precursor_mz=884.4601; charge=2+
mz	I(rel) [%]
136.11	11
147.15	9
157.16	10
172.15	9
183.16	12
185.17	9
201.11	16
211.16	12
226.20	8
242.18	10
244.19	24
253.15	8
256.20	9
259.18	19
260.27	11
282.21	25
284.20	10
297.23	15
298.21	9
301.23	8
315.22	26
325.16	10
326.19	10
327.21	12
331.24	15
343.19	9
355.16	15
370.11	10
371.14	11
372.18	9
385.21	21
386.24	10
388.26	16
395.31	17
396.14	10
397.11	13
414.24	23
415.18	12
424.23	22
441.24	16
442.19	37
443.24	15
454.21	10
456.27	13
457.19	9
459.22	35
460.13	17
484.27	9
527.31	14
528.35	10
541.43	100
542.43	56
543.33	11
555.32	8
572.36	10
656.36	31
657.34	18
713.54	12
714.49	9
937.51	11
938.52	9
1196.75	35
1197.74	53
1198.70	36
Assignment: SGNEAIPSAEVGDPLALK
Confidence in the match: 99%
Modified residues: none
Molecular formula: C76H126N20O28
Explained intensity: 36%
Backbone bonds with an ion: 10 of 17
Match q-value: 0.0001
From protein: Uncharacterized protein LOC413256 (413256, A0A7M7GL48)
Position in protein: 452-469
Protein's organism: Apis mellifera
Observed mass: 1766.906 Da
Residues whose order the peaks leave open: S1-N3, P7-V11, P14-L15
Interpreted peaks: {"y(5)": 541.43, "b(5)-NH3": 442.19, "y(12)": 1196.75, "b(5)": 459.22, "y(6)": 656.36, "b(3)": 259.18, "b(4)": 388.26, "b(5)-H2O": 441.24, "y(3)": 331.24, "b(5)-NH3 iso1": 443.24, "y(7)": 713.54, "y(2)": 260.27, "b(4)-NH3": 371.14, "b(4)-H2O": 370.11, "b(3)-NH3": 242.18, "b(6)": 572.36, "y(1)": 147.15, "b(6)-NH3": 555.32}

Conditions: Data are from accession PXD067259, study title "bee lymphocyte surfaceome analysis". The sample analysed here came from Apis mellifera. Sample details: material: hemocytes; extract: cell-surface tryptic shaving peptides. Digestion enzyme: trypsin. Instrument: Orbitrap Exploris 240; fragmentation: HCD. Fragment m/z values are accurate only to about 0.5.